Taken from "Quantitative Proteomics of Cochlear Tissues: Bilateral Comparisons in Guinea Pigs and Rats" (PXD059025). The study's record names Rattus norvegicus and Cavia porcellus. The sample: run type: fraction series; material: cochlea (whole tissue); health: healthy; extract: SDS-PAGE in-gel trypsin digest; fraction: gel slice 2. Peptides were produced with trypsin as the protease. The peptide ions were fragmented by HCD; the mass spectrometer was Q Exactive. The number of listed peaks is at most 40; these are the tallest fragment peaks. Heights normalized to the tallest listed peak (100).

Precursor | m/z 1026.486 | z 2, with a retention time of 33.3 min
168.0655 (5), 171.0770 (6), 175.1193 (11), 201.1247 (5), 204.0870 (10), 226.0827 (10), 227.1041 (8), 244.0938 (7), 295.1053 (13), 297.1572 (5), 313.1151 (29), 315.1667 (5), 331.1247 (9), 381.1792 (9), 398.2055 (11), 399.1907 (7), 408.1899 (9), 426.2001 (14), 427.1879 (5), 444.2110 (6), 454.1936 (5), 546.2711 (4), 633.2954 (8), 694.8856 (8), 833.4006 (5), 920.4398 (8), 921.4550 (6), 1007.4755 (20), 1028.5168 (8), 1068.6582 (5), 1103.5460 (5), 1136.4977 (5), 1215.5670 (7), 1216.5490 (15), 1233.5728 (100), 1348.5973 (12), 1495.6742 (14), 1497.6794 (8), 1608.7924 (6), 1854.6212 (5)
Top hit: ENSLLFDPESSSISNQER (prob. 99%)
Explained intensity: 71%
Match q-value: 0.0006
Taxon: Cavia porcellus
Marked peaks: y1 175.1193 | internal-SL 201.1247 | b2-18 226.0827 | internal-PE 227.1041 | b2 244.0938 | internal-NSL-18 297.1572 | b3-18 313.1151 | internal-NSL 315.1667 | b3 331.1247 | b4-18 426.2001 | b4-17 427.1879 | b4 444.2110 | y4 546.2711 | y5 633.2954 | y7 833.4006 | y8 920.4398 | y9 1007.4755 | y10 1136.4977 | y11-18 1215.5670 | y11-17 1216.5490 | y11 1233.5728 | y12 1348.5973 | y13 1495.6742